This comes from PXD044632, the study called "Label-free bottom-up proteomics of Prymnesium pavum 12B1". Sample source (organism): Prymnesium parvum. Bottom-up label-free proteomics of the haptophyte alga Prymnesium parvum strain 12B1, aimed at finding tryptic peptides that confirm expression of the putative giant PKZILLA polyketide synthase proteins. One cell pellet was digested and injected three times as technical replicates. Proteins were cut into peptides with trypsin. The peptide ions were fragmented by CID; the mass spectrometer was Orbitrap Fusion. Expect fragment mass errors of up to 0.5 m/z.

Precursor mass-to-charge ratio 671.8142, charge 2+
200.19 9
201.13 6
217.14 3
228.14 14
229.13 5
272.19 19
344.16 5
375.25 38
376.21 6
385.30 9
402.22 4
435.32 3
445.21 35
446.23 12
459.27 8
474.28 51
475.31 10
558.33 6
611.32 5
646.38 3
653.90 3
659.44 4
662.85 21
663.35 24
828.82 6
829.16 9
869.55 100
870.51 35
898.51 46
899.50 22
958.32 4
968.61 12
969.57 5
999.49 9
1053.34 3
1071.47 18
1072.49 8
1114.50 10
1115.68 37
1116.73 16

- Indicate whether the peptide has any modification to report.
  No.

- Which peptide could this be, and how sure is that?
  DLDTPDDWIPR (0.99)

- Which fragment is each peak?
  229.13	b2
272.19	y2
344.16	b3
385.30	y3
445.21	b4
446.23	b4 13C
662.85	precursor-H2O^2
898.51	y7
899.50	y7 13C
958.32	b8
999.49	y8
1053.34	b9-H2O
1071.47	b9
1072.49	b9 13C
1114.50	y9

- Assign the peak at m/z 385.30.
  m/z 385.30 is labelled y3, which refers to the last 3 residues (IPR), charge 1+.

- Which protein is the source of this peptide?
  Nitrate reductase (AB1Y20_022761, A0AB34JHZ0), residues 57 to 67.

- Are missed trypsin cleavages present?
  Missed cleavages: none.